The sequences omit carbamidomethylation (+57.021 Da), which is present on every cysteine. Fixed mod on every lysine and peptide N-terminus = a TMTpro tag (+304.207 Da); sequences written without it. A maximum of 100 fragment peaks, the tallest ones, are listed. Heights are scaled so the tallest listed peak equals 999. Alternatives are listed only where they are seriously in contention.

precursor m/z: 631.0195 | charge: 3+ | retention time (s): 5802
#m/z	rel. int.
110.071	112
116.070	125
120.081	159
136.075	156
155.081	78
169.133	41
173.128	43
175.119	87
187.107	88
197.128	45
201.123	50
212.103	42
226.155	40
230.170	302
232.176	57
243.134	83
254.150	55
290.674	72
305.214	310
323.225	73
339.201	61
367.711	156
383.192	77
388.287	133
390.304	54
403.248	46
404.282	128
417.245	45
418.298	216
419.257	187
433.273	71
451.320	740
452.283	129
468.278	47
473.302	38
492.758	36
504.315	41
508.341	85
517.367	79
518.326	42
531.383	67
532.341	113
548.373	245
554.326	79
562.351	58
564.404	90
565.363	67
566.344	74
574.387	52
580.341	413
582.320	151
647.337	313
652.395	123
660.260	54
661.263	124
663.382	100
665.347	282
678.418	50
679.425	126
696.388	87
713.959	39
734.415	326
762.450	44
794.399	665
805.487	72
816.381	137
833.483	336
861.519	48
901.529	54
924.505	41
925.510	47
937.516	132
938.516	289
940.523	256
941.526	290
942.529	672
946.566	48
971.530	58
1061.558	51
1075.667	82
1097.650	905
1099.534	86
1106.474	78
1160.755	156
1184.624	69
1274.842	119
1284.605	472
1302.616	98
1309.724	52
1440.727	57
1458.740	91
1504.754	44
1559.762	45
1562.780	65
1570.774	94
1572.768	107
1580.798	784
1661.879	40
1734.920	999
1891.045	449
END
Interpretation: NYPDPVSIIDK with a sodium ion in place of a proton (+21.982 Da) (unlocalised) (weak, 40%)
Precursor neutral mass: 1890.037 Da
Annotated peaks:
mz,ion
136.075,imm. Y
305.214,whole tag
419.257,b1
451.320,y1
554.326,a2
566.344,y2
582.320,b2
679.425,y3
816.381,b4
1075.667,y7
1099.534,b7
1309.724,y9
1440.727,b10
1891.045,parent

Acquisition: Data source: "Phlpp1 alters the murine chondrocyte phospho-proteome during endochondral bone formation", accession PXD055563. Organism(s): Mus musculus. Experimental condition: material: chondrocytes; extract: total protein (unenriched); fraction: 04. Enzyme used for proteolysis: trypsin. Data were collected on Orbitrap Fusion Lumos.